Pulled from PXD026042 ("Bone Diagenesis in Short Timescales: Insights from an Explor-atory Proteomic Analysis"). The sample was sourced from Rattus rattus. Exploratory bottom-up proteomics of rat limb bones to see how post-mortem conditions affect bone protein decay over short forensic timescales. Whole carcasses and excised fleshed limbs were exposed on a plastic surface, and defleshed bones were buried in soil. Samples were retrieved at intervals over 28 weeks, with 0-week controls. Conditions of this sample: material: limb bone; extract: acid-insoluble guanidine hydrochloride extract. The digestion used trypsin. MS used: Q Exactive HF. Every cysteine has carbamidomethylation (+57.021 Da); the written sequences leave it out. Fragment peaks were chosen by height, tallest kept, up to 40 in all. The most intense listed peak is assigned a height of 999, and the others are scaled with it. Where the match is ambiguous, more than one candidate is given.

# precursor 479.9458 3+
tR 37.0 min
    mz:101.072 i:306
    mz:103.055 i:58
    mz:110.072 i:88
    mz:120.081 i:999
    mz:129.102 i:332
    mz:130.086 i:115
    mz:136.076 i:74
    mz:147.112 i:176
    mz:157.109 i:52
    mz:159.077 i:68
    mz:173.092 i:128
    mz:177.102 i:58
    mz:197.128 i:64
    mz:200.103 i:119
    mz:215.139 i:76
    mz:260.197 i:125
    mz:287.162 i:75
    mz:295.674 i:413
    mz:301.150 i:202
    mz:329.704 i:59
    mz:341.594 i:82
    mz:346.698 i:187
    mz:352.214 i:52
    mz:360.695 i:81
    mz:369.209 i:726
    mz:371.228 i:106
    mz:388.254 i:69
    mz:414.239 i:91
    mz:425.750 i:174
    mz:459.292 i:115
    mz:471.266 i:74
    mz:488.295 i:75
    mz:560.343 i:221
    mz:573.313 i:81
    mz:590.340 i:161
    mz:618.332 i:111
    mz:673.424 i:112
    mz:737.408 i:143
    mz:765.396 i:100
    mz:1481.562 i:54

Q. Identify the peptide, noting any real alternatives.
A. RKEGFFLTAQLK
Assignment confidence: 0.99

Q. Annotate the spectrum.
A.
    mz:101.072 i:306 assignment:imm Q
    mz:103.055 i:58 assignment:none
    mz:110.072 i:88 assignment:none
    mz:120.081 i:999 assignment:imm F
    mz:129.102 i:332 assignment:y1-H2O
    mz:130.086 i:115 assignment:y1-NH3
    mz:136.076 i:74 assignment:none
    mz:147.112 i:176 assignment:y1
    mz:157.109 i:52 assignment:none
    mz:159.077 i:68 assignment:none
    mz:173.092 i:128 assignment:none
    mz:177.102 i:58 assignment:none
    mz:197.128 i:64 assignment:none
    mz:200.103 i:119 assignment:none
    mz:215.139 i:76 assignment:none
    mz:260.197 i:125 assignment:y2
    mz:287.162 i:75 assignment:none
    mz:295.674 i:413 assignment:none
    mz:301.150 i:202 assignment:int(TAQ)
    mz:329.704 i:59 assignment:none
    mz:341.594 i:82 assignment:none
    mz:346.698 i:187 assignment:none
    mz:352.214 i:52 assignment:none
    mz:360.695 i:81 assignment:none
    mz:369.209 i:726 assignment:none
    mz:371.228 i:106 assignment:y3-NH3
    mz:388.254 i:69 assignment:y3
    mz:414.239 i:91 assignment:b3
    mz:425.750 i:174 assignment:none
    mz:459.292 i:115 assignment:y4
    mz:471.266 i:74 assignment:b4
    mz:488.295 i:75 assignment:none
    mz:560.343 i:221 assignment:y5
    mz:573.313 i:81 assignment:none
    mz:590.340 i:161 assignment:a5
    mz:618.332 i:111 assignment:b5
    mz:673.424 i:112 assignment:y6
    mz:737.408 i:143 assignment:a6
    mz:765.396 i:100 assignment:b6
    mz:1481.562 i:54 assignment:none

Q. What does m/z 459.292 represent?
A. m/z 459.292 = y4; the last 4 residues (AQLK), charge 1+.

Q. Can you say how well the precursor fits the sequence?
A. From the calculated m/z, 479.9453, an error of +1.1 ppm follows.

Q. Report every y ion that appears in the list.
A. y1, y2, y3, y4, y5 and y6.